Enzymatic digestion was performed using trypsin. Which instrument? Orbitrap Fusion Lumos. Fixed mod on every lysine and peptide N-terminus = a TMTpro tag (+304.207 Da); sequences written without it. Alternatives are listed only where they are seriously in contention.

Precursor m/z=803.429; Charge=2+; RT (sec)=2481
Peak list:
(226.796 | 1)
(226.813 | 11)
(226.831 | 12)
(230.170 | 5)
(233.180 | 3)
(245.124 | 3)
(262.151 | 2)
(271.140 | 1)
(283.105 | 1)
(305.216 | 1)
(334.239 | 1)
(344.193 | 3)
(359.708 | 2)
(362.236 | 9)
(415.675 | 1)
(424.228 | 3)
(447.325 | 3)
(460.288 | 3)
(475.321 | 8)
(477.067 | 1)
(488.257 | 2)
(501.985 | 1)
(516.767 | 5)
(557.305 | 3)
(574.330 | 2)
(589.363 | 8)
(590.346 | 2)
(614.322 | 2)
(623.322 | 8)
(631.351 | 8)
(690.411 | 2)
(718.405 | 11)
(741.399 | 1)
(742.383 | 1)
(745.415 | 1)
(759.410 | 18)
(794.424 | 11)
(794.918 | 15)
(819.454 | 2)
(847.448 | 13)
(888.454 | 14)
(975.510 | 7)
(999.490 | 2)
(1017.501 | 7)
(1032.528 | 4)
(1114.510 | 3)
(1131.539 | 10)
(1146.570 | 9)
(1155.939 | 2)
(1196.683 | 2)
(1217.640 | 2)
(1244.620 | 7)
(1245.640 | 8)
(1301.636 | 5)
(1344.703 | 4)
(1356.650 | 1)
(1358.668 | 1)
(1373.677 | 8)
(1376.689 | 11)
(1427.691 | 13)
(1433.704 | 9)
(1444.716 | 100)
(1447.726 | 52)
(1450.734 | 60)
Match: GLNEEQGNVVSR
Chance of being right: 99%
Also possible: none close
Modifications: only the fixed ones
Calculated monoisotopic mass: 1604.8443 Da
Explained intensity: 39%
Neutral mass: 1604.843 Da
Interpreted peaks: 245.124 y2-17, 262.151 y2, 271.140 internal GNV, 305.216 whole tag, 334.239 a1, 344.193 y3-17, 362.236 b1, 447.325 a2, 460.288 y4, 475.321 b2, 557.305 y5-17, 574.330 y5, 589.363 b3, 614.322 y6-17, 631.351 y6, 690.411 a4, 718.405 b4, 741.399 y7-18, 742.383 y7-17, 759.410 y7, 794.424 p-18(2+), 794.918 p-17(2+), 819.454 a5, 847.448 b5, 888.454 y8, 975.510 b6, 999.490 y9-18, 1017.501 y9, 1032.528 b7, 1114.510 y10-17, 1131.539 y10, 1146.570 b8, 1217.640 a9, 1244.620 y11, 1245.640 b9, 1344.703 b10